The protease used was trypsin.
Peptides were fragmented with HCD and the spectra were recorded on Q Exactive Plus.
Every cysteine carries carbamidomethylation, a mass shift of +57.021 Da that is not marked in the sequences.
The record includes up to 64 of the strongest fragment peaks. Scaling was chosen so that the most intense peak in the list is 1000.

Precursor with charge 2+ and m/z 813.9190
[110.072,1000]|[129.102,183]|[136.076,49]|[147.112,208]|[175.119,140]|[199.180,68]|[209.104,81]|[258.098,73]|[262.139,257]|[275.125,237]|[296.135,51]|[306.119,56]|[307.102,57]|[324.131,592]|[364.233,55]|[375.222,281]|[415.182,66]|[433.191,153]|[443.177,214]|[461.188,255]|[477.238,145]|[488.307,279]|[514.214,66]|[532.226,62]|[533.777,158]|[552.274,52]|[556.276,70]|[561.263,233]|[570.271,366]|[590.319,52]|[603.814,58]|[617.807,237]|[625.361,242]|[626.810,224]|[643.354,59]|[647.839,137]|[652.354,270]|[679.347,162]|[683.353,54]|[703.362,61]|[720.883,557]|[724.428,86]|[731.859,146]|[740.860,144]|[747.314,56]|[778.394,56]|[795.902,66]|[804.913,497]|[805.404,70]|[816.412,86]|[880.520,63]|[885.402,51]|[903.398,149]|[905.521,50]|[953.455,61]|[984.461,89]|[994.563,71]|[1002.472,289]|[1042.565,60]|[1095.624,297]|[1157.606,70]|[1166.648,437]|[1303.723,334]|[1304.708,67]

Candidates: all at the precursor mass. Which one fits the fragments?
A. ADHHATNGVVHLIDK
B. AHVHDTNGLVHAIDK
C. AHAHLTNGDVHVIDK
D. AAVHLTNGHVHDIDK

A: ADHHATNGVVHLIDK. b and y ion matches: 24 for A, 8 for B, 8 for C and 7 for D.

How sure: secure, 99%
Assignments: y1 147.11; y2 262.14; y3 375.22; y4 488.31; y5 625.36; y6 724.43; y8 880.52; y9 994.56; y10 1095.62; y11 1166.65; y12 1303.72; y12²⁺ 652.35; y13²⁺ 720.88; y14²⁺ 778.39; b3 324.13; b4 461.19; b5 532.23; b7 747.31; b9 903.40; b10 1002.47; b11²⁺ 570.27; b12²⁺ 626.81; b13²⁺ 683.35; b14²⁺ 740.86; y1-H2O 129.10; y12-H2O²⁺ 643.35; b3-H2O 306.12; b4-H2O 443.18; b5-H2O 514.21; b9-H2O 885.40; b10-H2O 984.46; b11-H2O²⁺ 561.26; b12-H2O²⁺ 617.81; b14-H2O²⁺ 731.86; a3 296.14; a4 433.19; p-H2O²⁺ 804.91; p-NH3²⁺ 805.40; internal HA 209.10; internal HH 275.13; internal HLI 364.23; imm(H) 110.07